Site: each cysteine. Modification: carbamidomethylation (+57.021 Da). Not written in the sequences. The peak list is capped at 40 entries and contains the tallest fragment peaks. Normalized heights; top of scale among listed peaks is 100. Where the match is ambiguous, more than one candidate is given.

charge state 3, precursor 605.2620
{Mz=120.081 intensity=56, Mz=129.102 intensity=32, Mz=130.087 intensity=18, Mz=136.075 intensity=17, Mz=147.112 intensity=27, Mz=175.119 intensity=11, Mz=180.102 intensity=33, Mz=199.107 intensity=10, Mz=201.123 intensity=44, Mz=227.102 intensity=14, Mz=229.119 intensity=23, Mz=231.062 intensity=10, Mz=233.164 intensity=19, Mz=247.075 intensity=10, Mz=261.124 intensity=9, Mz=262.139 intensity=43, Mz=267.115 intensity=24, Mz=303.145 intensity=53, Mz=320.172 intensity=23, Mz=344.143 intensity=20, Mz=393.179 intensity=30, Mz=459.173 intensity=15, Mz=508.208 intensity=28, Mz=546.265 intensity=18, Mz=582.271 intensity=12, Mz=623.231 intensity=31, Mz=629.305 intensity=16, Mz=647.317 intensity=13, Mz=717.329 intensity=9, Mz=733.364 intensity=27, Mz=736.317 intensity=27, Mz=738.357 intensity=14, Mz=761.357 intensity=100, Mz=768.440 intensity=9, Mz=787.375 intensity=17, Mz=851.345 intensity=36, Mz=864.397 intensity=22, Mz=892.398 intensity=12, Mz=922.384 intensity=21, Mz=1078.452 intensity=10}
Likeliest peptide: YRPETNMADLDDMDK
Probability: 0.99
Modifications: none
Formula: C74H116N20O29S2
Matched intensity: 78%
Protein: Lysine--tRNA ligase (lysS, B4F0M6)
Observed mass: 1812.764 Da
Stretches of unproven order: Y1-R2, P3-E4
Explained peaks:
- 147.112: y1 +K
- 262.139: y2 +D
- 393.179: y3 +M
- 508.208: y4 +D
- 623.231: y5 +D
- 736.317: y6 +L
- 851.345: y7 +D
- 922.384: y8 +A
- 320.172: b2 +YR
- 546.265: b4 +PE
- 647.317: b5 +T
- 761.357: b6 +N
- 892.398: b7 +M
- 1078.452: b9 +AD
- 129.102: y1-H2O
- 130.087: y1-NH3
- 303.145: b2-NH3
- 629.305: b5-H2O
- 733.364: a6
- 864.397: a7
- 199.107: int PE-CO
- 201.123: int DL-CO
- 227.102: int PE
- 229.119: int DL
- 231.062: int DD
- 247.075: int DM
- 344.143: int DLD
- 459.173: int DLDD
- 136.075: immonium Y

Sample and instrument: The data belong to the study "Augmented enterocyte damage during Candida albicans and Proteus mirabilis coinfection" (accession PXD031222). The study covers Candida albicans and Proteus mirabilis HI4320. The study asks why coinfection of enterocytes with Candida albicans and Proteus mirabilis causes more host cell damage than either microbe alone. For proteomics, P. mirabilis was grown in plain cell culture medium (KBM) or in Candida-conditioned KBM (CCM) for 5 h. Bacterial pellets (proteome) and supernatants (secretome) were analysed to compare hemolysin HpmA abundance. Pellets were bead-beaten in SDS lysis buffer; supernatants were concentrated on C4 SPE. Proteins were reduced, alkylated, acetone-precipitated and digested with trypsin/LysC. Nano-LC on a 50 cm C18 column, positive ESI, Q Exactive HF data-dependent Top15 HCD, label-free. The sample: strain: HI4320; medium: KBM cell culture medium; treatment: none (unconditioned medium); time: 5 h. Peptides were produced with trypsin as the protease. Data acquired on Q Exactive HF.